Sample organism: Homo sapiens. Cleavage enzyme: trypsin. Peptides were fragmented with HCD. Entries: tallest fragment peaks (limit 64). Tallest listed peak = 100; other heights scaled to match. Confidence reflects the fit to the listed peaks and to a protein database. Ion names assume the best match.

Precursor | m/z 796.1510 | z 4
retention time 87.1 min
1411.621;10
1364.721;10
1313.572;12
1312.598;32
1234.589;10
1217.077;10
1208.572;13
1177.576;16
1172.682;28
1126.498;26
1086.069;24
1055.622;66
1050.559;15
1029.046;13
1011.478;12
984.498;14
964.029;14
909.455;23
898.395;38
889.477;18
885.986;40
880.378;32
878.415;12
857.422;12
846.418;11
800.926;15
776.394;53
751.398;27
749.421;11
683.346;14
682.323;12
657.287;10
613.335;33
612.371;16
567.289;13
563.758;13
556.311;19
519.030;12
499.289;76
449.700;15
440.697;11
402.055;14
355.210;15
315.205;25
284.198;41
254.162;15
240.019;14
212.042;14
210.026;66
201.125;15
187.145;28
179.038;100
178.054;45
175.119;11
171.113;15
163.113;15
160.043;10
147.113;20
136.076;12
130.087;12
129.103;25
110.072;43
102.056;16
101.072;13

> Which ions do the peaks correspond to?
147.113 → y1 +K
315.205 → y3 +PA
499.289 → y5 +PS
612.371 → y6 +I
749.421 → y7 +H
1050.559 → y10 +ATE
1364.721 → y13 +SNI
751.398 → y14++ +H
800.926 → y15++ +V
885.986 → y17++ +GL
964.029 → y19++ +GV
1086.069 → y21++ +DE
254.162 → b2 +RP
355.210 → b3 +T
567.289 → b5 +PN(+0.98)
682.323 → b6 +D
898.395 → b8 +DT
449.700 → b8++
1011.478 → b9 +L
1126.498 → b10 +D
563.758 → b10++
1411.621 → b13 +EGV
909.455 → b17++
1217.077 → b23++
857.422 → b24+++ +H
129.103 → y1-H2O
130.087 → y1-NH3
201.125 → y2-NH3
880.378 → b8-H2O
440.697 → b8-H2O++
1208.572 → b23-NH3++
171.113 → GL internal
102.056 → imm. E
110.072 → imm. H

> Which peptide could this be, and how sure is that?
RPTPN(+0.98)DDTLDEGVGLVHSNIATEHIPSPAK
Conf.: confident, 98%
Not ruled out: none

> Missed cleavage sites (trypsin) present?
Count: 0.

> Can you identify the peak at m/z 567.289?
Identity of m/z 567.289: b5 - the first 5 residues (RPTPN), charge 1+.

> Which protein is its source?
Hydroxymethylglutaryl-CoA synthase, cytoplasmic (HMGCS1, Q01581), residues 469 to 498.

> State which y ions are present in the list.
y1, y3, y5, y6, y7, y10, y13, y14, y15, y17, y19 and y21.